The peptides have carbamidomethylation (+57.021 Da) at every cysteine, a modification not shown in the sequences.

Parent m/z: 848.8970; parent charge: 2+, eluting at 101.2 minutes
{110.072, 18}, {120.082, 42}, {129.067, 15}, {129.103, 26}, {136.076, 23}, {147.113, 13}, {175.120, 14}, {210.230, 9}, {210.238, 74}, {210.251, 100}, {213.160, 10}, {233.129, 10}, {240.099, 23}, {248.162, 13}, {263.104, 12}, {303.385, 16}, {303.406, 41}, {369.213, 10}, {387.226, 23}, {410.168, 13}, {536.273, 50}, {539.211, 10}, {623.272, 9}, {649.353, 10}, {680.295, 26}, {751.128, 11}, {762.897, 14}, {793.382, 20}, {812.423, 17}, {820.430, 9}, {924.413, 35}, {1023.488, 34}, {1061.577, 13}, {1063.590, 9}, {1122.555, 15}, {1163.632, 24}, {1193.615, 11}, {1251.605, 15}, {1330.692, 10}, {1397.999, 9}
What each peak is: 924.413 -> y8, 1023.488 -> y9, 680.295 -> y6, 129.103 -> y1-H2O, 240.099 -> b2-H2O, 793.382 -> y7, 1251.605 -> y11, 1122.555 -> y10, 147.113 -> y1, 248.162 -> y2, 623.272 -> y5
Call: EQSTEVVMLGMEDTK
Confidence in the match: 99%
Modified residues: none
Formula: C69H117N17O28S2
Monoisotopic mass: 1695.7695 Da
Matched intensity: 27%
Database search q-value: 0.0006
Observed mass: 1695.779 Da

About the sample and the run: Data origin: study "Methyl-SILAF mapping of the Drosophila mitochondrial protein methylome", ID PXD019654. The sample was taken from Drosophila melanogaster. Protein cleavage by trypsin. MS/MS fragmentation: HCD.